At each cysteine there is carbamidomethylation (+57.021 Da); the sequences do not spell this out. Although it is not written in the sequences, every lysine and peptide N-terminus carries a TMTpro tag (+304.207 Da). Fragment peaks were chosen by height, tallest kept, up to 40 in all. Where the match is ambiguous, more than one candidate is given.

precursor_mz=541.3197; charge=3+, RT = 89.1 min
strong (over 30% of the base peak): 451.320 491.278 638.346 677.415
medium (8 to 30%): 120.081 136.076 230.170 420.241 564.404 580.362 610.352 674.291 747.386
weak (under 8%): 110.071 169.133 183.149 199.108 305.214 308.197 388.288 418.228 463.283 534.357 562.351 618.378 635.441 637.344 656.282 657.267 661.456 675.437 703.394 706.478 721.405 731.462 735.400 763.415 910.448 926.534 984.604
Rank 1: DAFPPLPEK
Estimated confidence: 0.99
Not ruled out: n/a
Molecular formula: C64[13C]14H122N12[15N]4O20 | Explained intensity: 69% | Bonds covered: 7 of 8 | Protein match: Vigilin (Hdlbp, Q8VDJ3) | Protein's organism: Mus musculus | Stretches of unproven order: P5-L6
Ion assignments:
  120.08 Imm-F
  305.21 intact tag
  308.20 PPL internal
  420.24 b1
  451.32 y1
  463.28 a2
  491.28 b2
  562.35 y2-H2O
  580.36 y2
  610.35 a3
  638.35 b3
  677.42 y3
  735.40 b4
  984.60 y6

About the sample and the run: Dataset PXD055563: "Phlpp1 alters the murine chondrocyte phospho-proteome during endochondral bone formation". Species: Mus musculus. The proteins had been digested by trypsin. Which instrument? Orbitrap Fusion Lumos.